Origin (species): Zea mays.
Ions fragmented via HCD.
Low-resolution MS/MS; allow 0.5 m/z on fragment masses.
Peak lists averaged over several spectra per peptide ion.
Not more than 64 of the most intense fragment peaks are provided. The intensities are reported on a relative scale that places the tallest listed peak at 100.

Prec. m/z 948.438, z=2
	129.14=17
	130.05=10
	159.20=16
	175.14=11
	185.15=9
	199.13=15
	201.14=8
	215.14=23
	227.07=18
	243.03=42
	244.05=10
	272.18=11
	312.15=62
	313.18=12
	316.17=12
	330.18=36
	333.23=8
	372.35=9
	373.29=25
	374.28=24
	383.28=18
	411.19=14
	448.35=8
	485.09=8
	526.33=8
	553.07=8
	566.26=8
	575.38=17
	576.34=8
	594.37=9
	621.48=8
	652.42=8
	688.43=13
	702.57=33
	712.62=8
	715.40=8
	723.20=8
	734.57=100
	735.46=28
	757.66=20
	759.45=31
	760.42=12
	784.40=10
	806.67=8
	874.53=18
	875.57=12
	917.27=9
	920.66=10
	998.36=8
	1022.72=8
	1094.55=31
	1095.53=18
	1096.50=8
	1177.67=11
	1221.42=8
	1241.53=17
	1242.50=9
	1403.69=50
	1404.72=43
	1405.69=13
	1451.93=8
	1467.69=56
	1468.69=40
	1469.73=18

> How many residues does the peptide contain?
Length: 17 residues.

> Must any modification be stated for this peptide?
Yes, oxidation on M7.

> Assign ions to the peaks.
y(1)	175.14
a(2)	215.14
b(2)	243.03
y(2)	272.18
b(3)-H2O	312.15
b(3)	330.18
y(3)	373.29
b(4)-H2O	411.19
b(5)	526.33
y(5)	575.38
y(5) isotope	576.34
y(11)++	621.48
y(6)	688.43
y(13)++	734.57
y(7)	759.45
y(7) isotope	760.42
b(7)-H2O	784.40
y(8)	874.53
y(8) isotope	875.57
y(10)	1094.55
y(10) isotope	1095.53
y(11)	1241.53
y(11) isotope	1242.50
y(13)	1467.69
y(13) isotope	1468.69

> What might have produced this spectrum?
LESVPEM(+15.99)GYDALSDTPR (secure, 99%)

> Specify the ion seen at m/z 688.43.
Ion y(6) is the peak at m/z 688.43: the last 6 residues (LSDTPR), charge 1+.

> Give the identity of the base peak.
The signal at m/z 734.57 is annotated y(13)++: the last 13 residues (PEMGYDALSDTPR), charge 2+.